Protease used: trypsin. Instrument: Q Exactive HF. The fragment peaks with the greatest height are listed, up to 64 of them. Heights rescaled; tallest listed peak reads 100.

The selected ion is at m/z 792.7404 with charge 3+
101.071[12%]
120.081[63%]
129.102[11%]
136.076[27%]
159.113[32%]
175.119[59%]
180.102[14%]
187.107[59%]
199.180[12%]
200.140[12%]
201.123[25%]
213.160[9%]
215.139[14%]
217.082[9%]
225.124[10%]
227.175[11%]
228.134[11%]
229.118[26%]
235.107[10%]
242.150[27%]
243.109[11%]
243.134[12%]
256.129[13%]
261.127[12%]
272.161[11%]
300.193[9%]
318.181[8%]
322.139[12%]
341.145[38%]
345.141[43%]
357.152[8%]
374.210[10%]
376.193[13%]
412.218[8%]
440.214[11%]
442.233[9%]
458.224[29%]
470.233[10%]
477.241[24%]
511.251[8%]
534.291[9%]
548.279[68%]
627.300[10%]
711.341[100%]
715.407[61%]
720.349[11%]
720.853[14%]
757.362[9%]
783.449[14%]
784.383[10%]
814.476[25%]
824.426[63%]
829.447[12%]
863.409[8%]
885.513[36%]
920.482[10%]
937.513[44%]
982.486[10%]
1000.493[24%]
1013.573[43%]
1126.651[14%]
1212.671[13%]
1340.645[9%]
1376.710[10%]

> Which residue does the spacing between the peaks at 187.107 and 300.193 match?
The two peaks differ by 113.086; this matches leucine or isoleucine (L/I), residue mass 113.084.

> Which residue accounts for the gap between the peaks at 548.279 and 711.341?
Between the peaks lies a gap of 163.062, matching tyrosine (Y), for which the residue mass is 163.063.

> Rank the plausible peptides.
SVLDGSLEQAPENVLLYATSNR [0.99]

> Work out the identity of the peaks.
- 711.341: y6
- 548.279: y5
- 824.426: y7
- 175.119: y1
- 187.107: b2
- 937.513: y8
- 341.145: PEN internal
- 159.113: a2
- 458.224: SLEQ internal
- 136.076: Y immonium
- 229.118: LD internal
- 201.123: SL internal
- 1000.493: b10
- 477.241: y4
- 215.139: LE-CO internal
- 376.193: y3
- 199.180: LL-CO internal
- 101.071: Q immonium
- 243.134: LE internal
- 227.175: LL internal
- 440.214: PENV internal
- 235.107: YA internal
- 1376.710: y12
- 920.482: y8-NH3
- 982.486: b10-H2O
- 225.124: LE-H2O internal
- 213.160: VL internal
- 300.193: b3
- 442.233: LEQA internal